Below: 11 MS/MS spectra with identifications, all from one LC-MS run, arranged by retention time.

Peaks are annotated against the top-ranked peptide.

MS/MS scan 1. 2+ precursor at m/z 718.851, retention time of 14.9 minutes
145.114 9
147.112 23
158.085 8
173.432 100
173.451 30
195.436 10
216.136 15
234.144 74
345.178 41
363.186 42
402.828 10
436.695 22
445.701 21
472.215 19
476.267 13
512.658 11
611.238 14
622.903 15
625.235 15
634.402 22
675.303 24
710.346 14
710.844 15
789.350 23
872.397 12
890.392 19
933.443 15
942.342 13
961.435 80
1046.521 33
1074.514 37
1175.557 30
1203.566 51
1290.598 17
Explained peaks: 147.112: y1+ +K | 234.144: y2+ +S | 363.186: y3+ +E | 476.267: y4+ +I | 675.303: b6+ | 789.350: b7+ +N | 890.392: b8+ +T | 445.701: b8++ | 961.435: b9+ +A | 1074.514: b10+ +I | 1203.566: b11+ +E | 1290.598: b12+ +S | 216.136: y2-H2O+ | 345.178: y3-H2O+ | 872.397: b8-H2O+ | 436.695: b8-H2O++ | 472.215: b9-H2O++ | 933.443: a9+ | 1046.521: a10+ | 1175.557: a11+ | 710.346: precursor-NH3++ | 710.844: precursor-NH3++ isotope
Call: RTSSNENTAIESK (0.99)
Chemical formula: C56H97N19O25
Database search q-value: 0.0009
Protein's organism: Clostridioides difficile
Residues the ladder does not order: R1-E6

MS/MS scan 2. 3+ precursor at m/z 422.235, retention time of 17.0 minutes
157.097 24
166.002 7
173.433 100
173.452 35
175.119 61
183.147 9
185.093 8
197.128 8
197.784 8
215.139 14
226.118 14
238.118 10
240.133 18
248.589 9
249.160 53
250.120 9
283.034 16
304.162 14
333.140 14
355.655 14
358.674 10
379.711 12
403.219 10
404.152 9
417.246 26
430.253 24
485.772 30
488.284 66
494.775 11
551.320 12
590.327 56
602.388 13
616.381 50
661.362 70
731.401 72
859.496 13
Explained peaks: 175.119: y1+ +R | 304.162: y2+ +E | 417.246: y3+ +L | 488.284: y4+ +A | 616.381: y5+ +K | 731.401: y6+ +D | 859.496: y7+ +K | 430.253: y7++ | 494.775: y8++ +E | 551.320: y9++ +I | 485.772: y8-H2O++ | 249.160: a2+
Call: YIEKDKALER (0.99)
Chemical formula: C56H93N15O18
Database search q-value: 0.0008
Protein's organism: Clostridioides difficile
Residues the ladder does not order: none

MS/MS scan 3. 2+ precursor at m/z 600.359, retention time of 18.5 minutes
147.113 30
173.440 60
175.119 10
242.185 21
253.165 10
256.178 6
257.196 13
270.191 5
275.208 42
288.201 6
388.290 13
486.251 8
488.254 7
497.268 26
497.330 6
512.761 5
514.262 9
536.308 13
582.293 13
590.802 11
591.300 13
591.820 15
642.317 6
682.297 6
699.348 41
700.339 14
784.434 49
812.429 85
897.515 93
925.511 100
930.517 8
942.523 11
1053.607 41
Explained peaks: 147.113: y1+ +K | 275.208: y2+ +K | 388.290: y3+ +L | 930.517: y8+ | 270.191: b2+ +IR | 514.262: b4+ +DE | 642.317: b5+ +Q | 699.348: b6+ +G | 812.429: b7+ +L | 925.511: b8+ +L | 1053.607: b9+ +K | 257.196: y2-H2O+ | 253.165: b2-NH3+ | 784.434: a7+ | 897.515: a8+ | 242.185: int LK
Call: IRDEQGLLKK (0.99)
Chemical formula: C52H94N16O16
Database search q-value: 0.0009
Protein's organism: Clostridioides difficile
Residues the ladder does not order: I1-R2, D3-E4

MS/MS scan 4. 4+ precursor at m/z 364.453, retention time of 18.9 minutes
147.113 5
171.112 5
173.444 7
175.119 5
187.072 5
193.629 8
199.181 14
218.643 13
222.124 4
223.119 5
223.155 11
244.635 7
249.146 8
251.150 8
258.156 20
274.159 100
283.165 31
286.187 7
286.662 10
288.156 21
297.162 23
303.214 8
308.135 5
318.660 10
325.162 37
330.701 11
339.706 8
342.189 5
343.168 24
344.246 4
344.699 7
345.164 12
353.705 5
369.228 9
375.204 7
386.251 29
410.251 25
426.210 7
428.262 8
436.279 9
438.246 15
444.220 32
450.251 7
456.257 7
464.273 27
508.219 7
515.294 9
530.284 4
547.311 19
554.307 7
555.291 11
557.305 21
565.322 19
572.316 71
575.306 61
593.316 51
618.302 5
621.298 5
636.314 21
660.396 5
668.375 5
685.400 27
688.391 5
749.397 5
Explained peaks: 147.113: y1+ +K | 303.214: y2+ +R | 450.251: y3+ +M(ox) | 636.314: y5+ +GE | 318.660: y5++ | 749.397: y6+ +L | 375.204: y6++ | 187.072: b2+ +EG | 343.168: b3+ +R | 456.257: b4+ +I | 593.316: b5+ +H | 297.162: b5++ | 353.705: b6++ +I | 410.251: b7++ +L | 286.187: y2-NH3+ | 386.251: y3-CH4SO+ | 515.294: y4-CH4SO+ | 572.316: y5-CH4SO+ | 618.302: y5-H2O+ | 286.662: y5-CH4SO++ | 685.400: y6-CH4SO+ | 325.162: b3-H2O+ | 438.246: b4-H2O+ | 575.306: b5-H2O+ | 288.156: b5-H2O++ | 688.391: b6-H2O+ | 344.699: b6-H2O++ | 428.262: a4+ | 565.322: a5+ | 464.273: int GRIH
Call: EGRIHILGEM(ox)RK (0.99)
Chemical formula: C61H107N21O18S
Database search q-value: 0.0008
Protein's organism: Clostridioides difficile
Residues the ladder does not order: E1-G2, G8-E9

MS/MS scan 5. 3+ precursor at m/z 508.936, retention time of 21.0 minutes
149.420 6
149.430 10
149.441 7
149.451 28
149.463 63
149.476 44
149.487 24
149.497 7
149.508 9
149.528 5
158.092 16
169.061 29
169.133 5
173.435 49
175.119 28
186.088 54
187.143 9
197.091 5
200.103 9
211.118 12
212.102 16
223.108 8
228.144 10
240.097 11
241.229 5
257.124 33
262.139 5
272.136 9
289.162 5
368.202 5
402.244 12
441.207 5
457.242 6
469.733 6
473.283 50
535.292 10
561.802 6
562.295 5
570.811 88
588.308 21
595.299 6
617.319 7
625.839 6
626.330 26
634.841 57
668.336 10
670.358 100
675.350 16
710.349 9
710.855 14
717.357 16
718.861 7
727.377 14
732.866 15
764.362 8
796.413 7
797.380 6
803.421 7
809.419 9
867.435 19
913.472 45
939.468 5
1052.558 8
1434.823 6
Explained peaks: 175.119: y1+ +R | 289.162: y2+ +N | 402.244: y3+ +L | 473.283: y4+ +A | 588.308: y5+ +D | 717.357: y6+ +E | 913.472: y8+ +PV | 457.242: y8++ | 535.292: y9++ +R | 570.811: y10++ +A | 634.841: y11++ +Q | 670.358: y12++ +A | 727.377: y13++ +N | 186.088: b2+ +AN | 257.124: b3+ +A | 272.136: y2-NH3+ | 1052.558: y9-NH3+ | 561.802: y10-H2O++ | 562.295: y10-NH3++ | 625.839: y11-H2O++ | 626.330: y11-NH3++ | 718.861: y13-NH3++ | 169.061: b2-NH3+ | 240.097: b3-NH3+ | 595.299: b6-NH3+ | 158.092: a2+ | 200.103: int AQ | 228.144: int AR
Call: ANAQARPVEDALNR (0.99)
Chemical formula: C62H105N23O22
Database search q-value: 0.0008
Protein's organism: Clostridioides difficile
Residues the ladder does not order: P7-V8

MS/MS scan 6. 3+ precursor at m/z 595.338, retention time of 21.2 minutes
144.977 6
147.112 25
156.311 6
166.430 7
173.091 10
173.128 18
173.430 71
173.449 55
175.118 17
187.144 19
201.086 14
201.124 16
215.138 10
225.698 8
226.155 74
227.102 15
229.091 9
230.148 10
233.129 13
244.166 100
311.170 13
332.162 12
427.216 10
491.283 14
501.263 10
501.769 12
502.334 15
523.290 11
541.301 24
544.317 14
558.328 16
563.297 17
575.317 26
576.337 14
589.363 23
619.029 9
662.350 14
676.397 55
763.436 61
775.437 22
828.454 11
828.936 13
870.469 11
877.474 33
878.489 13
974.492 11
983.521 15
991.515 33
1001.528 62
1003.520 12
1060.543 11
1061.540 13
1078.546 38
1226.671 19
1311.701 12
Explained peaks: 147.112: y1+ +K | 244.166: y2+ +P | 575.317: y5+ +PYA | 662.350: y6+ +S | 775.437: y7+ +L | 1001.528: y9+ +PE | 501.263: y9++ | 1226.671: y11+ +PK | 828.454: y15++ | 230.148: b2+ +KT | 558.328: b5+ +ISQ | 226.155: y2-H2O+ | 983.521: y9-H2O+ | 541.301: b5-NH3+ | 332.162: int PYA | 427.216: int PELS | 501.769: y9++ isotope
Call: KTISQPKPELSPYAPK (0.99)
Chemical formula: C82H134N20O24
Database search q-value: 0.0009
Protein's organism: Clostridioides difficile
Residues the ladder does not order: I3-Q5, P6-K7, P8-E9, P12-A14

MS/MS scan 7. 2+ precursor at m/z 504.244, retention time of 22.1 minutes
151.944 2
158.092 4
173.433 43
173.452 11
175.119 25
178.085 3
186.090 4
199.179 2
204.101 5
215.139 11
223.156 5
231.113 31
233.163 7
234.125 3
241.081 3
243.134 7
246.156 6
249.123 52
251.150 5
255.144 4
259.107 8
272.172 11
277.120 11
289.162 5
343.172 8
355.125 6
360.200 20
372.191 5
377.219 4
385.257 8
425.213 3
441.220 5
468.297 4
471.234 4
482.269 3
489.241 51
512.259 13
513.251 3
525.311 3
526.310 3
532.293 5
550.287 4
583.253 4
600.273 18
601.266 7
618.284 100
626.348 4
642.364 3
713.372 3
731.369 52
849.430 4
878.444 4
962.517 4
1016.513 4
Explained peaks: 175.119: y1+ +R | 246.156: y2+ +A | 360.200: y3+ +N | 489.241: y4+ +E | 618.284: y5+ +E | 731.369: y6+ +I | 878.444: y7+ +F | 277.120: b2+ +EF | 158.092: y1-NH3+ | 343.172: y3-NH3+ | 471.234: y4-H2O+ | 600.273: y5-H2O+ | 259.107: b2-H2O+ | 372.191: b3-H2O+ | 249.123: a2+ | 215.139: int IE-CO | 243.134: int IE
Call: EFIEENAR (0.99)
Chemical formula: C43H66N12O16
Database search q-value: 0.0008
Protein's organism: Clostridioides difficile
Residues the ladder does not order: none
Probably co-isolated: EGLLHISHIAHER, 3+, precursor 504.61. Ions: 441.220: y3+ | 512.259: y4+ | 849.430: y7+ | 962.517: y8+

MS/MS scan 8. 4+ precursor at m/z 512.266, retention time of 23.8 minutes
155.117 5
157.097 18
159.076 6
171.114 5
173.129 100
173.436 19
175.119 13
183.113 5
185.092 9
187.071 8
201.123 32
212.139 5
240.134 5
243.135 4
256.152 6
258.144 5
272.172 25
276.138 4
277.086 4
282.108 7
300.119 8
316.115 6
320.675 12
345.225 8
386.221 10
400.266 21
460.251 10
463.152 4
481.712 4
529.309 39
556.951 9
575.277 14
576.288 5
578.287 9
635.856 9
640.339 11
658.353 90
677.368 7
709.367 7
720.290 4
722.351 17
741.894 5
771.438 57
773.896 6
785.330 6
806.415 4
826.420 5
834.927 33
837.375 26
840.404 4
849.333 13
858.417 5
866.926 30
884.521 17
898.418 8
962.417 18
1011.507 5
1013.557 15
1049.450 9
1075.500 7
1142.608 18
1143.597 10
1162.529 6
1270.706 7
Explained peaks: 175.119: y1+ +R | 272.172: y2+ +P | 400.266: y3+ +K | 529.309: y4+ +E | 658.353: y5+ +E | 771.438: y6+ +I | 386.221: y6++ | 884.521: y7+ +I | 1013.557: y8+ +E | 1142.608: y9+ +E | 1270.706: y10+ +K | 635.856: y10++ | 709.367: y11++ +M(ox) | 773.896: y12++ +E | 866.926: y14++ +GE | 578.287: y14+++ | 201.123: b2+ +LS | 1162.529: b10+ | 256.152: y4-H2O++ | 640.339: y5-H2O+ | 320.675: y5-H2O++ | 741.894: y12-CH4SO++ | 834.927: y14-CH4SO++ | 858.417: y14-NH3++ | 183.113: b2-H2O+ | 173.129: a2+ | 159.076: int GE-CO | 171.114: int LG | 187.071: int GE | 240.134: int KE-H2O | 243.135: int EI | 258.144: int KE | 276.138: int M(ox)K | 277.086: int EM(ox) | 316.115: int GEE | 463.152: int GEEM(ox)
Call: LSLGEEM(ox)KEEIIEEKPR (0.99)
Chemical formula: C87H148N22O32S
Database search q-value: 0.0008
Protein's organism: Clostridioides difficile
Residues the ladder does not order: L1-S2, G4-E5

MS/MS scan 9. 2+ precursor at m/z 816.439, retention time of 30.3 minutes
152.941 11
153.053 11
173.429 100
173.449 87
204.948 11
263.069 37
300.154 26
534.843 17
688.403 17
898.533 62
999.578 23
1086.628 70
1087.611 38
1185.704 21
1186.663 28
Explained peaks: 688.403: y6+ | 898.533: y8+ +PI | 999.578: y9+ +T | 1086.628: y10+ +S | 1185.704: y11+ +V | 300.154: b3+ +AID
Call: AIDM(ox)VSTPIVIEATR (0.90)
Chemical formula: C70H122N18O24S
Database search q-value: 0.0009
Protein's organism: Clostridioides difficile
Residues the ladder does not order: A1-D3, P8-I9, V10-R15

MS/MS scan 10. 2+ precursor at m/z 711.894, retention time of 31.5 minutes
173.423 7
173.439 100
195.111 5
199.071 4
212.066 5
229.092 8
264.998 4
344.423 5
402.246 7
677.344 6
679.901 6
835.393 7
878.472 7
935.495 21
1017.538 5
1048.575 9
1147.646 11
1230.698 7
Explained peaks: 402.246: y4+ | 878.472: y8+ | 935.495: y9+ +G | 1048.575: y10+ +L | 1147.646: y11+ +V
Call: KM(ox)VLGFLTDIGGR (0.90)
Chemical formula: C63H107N17O18S
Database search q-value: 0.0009
Protein's organism: Clostridioides difficile
Residues the ladder does not order: K1-M2, F6-D9, I10-R13

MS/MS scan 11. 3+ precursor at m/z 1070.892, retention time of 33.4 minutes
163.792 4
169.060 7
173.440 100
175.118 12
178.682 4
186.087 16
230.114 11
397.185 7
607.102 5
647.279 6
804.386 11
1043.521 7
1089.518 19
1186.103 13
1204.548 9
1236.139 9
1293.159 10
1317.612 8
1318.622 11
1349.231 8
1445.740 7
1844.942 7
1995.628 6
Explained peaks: 175.118: y1+ +R | 804.386: y6+ | 1089.518: y9+ +GLD | 1204.548: y10+ +D | 1317.612: y11+ +L | 1445.740: y12+ +K | 1043.521: y19++ | 1186.103: y22++ +ATL | 1349.231: y25++ +LNV | 186.087: b2+ +GQ | 169.060: b2-NH3+ | 397.185: b4-H2O+ | 230.114: int QT | 1318.622: y11+ isotope
Call: GQTQVLNVATLGALGDVQKLDGLDEEENKR (0.90)
Chemical formula: C135H228N40O50
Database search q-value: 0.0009
Protein's organism: Clostridioides difficile
Residues the ladder does not order: G1-Q2, T3-V5, L6-V8, A9-L11, G12-Q18, G22-D24, E25-K29

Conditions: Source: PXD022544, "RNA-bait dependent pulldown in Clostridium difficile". Source organism: Clostridioides difficile 630. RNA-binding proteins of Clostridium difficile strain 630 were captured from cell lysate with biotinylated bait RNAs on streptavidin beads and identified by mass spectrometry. Experimental condition: strain: 630; material: cell lysate; extract: RNA-bait pull-down eluate (streptavidin beads). enzyme=trypsin. The peptide ions were fragmented by HCD; the mass spectrometer was Orbitrap Fusion.